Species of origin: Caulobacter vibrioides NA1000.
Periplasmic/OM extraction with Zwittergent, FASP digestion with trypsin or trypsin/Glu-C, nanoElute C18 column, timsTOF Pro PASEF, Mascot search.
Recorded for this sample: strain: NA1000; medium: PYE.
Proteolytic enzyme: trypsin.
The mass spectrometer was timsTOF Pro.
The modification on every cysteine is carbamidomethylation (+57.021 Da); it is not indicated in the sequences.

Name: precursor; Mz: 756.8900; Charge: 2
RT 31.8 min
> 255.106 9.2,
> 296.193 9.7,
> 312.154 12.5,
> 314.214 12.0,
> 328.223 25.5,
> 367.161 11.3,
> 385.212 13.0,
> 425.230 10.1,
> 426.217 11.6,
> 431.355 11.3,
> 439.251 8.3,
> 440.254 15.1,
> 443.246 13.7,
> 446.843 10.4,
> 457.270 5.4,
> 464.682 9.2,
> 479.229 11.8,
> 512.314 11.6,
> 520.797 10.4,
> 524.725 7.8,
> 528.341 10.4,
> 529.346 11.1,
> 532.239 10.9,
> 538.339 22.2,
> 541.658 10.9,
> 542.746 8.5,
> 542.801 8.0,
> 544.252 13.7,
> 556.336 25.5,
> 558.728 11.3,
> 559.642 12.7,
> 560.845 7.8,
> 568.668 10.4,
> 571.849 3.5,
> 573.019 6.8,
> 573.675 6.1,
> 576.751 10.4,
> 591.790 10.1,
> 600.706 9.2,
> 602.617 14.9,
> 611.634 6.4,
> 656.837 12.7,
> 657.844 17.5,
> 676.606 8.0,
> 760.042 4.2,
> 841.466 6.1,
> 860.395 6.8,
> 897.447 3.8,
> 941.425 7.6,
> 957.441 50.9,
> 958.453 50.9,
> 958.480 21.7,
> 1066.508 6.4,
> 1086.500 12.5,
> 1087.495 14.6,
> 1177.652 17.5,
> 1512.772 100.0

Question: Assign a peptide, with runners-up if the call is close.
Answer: VTLLEPDTAFHNR
Chance of being right: 99%
Competing matches: none close

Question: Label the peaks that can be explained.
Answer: 296.19 = b3-H2O | 314.21 = b3 | 328.22 = internal TLL | 426.22 = y3 | 479.23 = y8++ | 528.34 = a5 | 532.24 = internal PDTAF | 556.34 = b5 | 591.79 = y10-NH3++ | 656.84 = y11++ | 860.40 = y7 | 957.44 = y8 | 1086.50 = y9 | 1087.50 = y9 isotope | 1512.77 = precursor